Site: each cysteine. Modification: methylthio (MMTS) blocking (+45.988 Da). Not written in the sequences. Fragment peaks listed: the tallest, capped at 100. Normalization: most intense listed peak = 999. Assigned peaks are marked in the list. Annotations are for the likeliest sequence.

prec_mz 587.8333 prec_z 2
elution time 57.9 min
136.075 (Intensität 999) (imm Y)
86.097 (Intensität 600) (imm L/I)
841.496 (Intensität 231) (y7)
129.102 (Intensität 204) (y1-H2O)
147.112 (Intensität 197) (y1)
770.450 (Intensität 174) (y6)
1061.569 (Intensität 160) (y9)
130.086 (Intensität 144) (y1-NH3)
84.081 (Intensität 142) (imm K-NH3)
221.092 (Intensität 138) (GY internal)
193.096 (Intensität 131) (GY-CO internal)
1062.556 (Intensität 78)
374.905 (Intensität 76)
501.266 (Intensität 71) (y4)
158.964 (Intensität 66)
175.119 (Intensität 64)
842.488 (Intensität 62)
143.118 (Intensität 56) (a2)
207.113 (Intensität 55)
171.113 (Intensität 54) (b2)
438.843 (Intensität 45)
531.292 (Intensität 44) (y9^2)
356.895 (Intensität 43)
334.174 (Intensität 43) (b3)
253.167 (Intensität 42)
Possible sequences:
#1 LGYALRPQEK: 99%
Mods: none | Chemical formula: C53H87N15O15 | Explained intensity: 86% | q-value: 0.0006 | Protein match: L-amino-acid oxidase (IL4I1, Q96RQ9) | Residues: 166-175 | Taxon: Homo sapiens | Measured neutral mass: 1173.652 Da | Order not shown by the fragments: L5-R6, P7-E9

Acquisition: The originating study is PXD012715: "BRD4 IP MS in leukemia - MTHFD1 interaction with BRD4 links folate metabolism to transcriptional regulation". The sample under study is from Homo sapiens. Sample details: strain: MV4-11; material: nuclear extract of leukemia cells; treatment: anti-BRD4 pull-down; extract: BRD4 immunopurification, on-bead digest. The protease here was trypsin. Acquired on Q Exactive with HCD.